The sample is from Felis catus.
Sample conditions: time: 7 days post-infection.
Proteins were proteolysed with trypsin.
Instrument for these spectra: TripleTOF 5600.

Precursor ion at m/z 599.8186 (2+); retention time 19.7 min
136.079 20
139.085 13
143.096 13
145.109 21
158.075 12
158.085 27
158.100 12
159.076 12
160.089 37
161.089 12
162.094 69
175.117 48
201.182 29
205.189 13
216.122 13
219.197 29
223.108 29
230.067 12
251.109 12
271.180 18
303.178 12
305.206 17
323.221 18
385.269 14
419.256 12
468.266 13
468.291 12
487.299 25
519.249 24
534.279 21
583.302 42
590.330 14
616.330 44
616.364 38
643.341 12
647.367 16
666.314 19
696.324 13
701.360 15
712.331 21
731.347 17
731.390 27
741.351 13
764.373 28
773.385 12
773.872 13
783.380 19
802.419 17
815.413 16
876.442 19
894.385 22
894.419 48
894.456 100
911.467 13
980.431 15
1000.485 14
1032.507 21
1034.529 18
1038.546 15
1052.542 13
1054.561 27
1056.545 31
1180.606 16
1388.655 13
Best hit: (+304.21)-YDEAQLR - fair
Observed mass: 1197.623 Da
Assigned peaks:
136.079 20 unassigned
139.085 13 unassigned
143.096 13 unassigned
145.109 21 unassigned
158.075 12 unassigned
158.085 27 unassigned
158.100 12 unassigned
159.076 12 unassigned
160.089 37 unassigned
161.089 12 unassigned
162.094 69 unassigned
175.117 48 y_1
201.182 29 unassigned
205.189 13 unassigned
216.122 13 unassigned
219.197 29 unassigned
223.108 29 unassigned
230.067 12 unassigned
251.109 12 unassigned
271.180 18 y_2-NH3
303.178 12 unassigned
305.206 17 unassigned
323.221 18 unassigned
385.269 14 unassigned
419.256 12 unassigned
468.266 13 b_1
468.291 12 unassigned
487.299 25 y_4
519.249 24 unassigned
534.279 21 unassigned
583.302 42 b_2
590.330 14 unassigned
616.330 44 y_5
616.364 38 unassigned
643.341 12 unassigned
647.367 16 unassigned
666.314 19 unassigned
696.324 13 unassigned
701.360 15 unassigned
712.331 21 b_3
731.347 17 y_6
731.390 27 unassigned
741.351 13 unassigned
764.373 28 unassigned
773.385 12 unassigned
773.872 13 unassigned
783.380 19 b_4
802.419 17 unassigned
815.413 16 unassigned
876.442 19 unassigned
894.385 22 unassigned
894.419 48 b_5-NH3
894.456 100 unassigned
911.467 13 unassigned
980.431 15 unassigned
1000.485 14 unassigned
1032.507 21 unassigned
1034.529 18 unassigned
1038.546 15 unassigned
1052.542 13 unassigned
1054.561 27 unassigned
1056.545 31 unassigned
1180.606 16 unassigned
1388.655 13 unassigned